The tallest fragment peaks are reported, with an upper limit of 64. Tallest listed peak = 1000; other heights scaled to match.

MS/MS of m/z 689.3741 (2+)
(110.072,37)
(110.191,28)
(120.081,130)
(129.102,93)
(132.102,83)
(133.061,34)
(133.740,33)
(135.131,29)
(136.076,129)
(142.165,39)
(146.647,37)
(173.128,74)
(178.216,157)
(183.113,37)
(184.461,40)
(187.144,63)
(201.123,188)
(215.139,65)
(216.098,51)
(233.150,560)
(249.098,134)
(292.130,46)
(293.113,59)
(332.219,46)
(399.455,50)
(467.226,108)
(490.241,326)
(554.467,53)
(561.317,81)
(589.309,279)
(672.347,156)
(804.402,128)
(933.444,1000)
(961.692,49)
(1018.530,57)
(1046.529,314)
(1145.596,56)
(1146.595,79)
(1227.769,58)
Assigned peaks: y1 +L = 132.102, y2 +T = 233.150, y3 +V = 332.219, b2 +(-17.03)-QH = 249.098, b4 +IQ = 490.241, b5 +V = 589.309, b7 +TN = 804.402, b8 +E = 933.444, b8²⁺ = 467.226, b9 +I = 1046.529, b10 +V = 1145.596, y2-H2O = 215.139, b6-H2O = 672.347, a5 = 561.317, a9 = 1018.530, VT-CO internal = 173.128, VT-H2O internal = 183.113, VT internal = 201.123, TN internal = 216.098, imm. H = 110.072, b10+i = 1146.595
Best hit: (-17.03)-QHIQVTNEIVTL
ID confidence: confident
Modifications: cyclisation to pyroglutamate on the N-terminus | Formula: C61H100N16O20 | Theoretical neutral mass: 1376.7300 Da | Mass error: +2.7 ppm | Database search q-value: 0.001 | From protein: Angiopoietin-1 receptor (TEK, Q02763) | Position in protein: 493-504 | Taxon: Homo sapiens | Stretches of unproven order: Q1-H2, I3-Q4, T6-N7

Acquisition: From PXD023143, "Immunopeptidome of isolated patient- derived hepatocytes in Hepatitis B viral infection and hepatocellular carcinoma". The biological material was derived from Homo sapiens. Experimental condition: extract: HLA-I bound peptides (immunoprecipitation). Was there a digestion step? No, the peptides were measured without protease treatment. Recorded with HCD fragmentation (instrument: Orbitrap Fusion Lumos).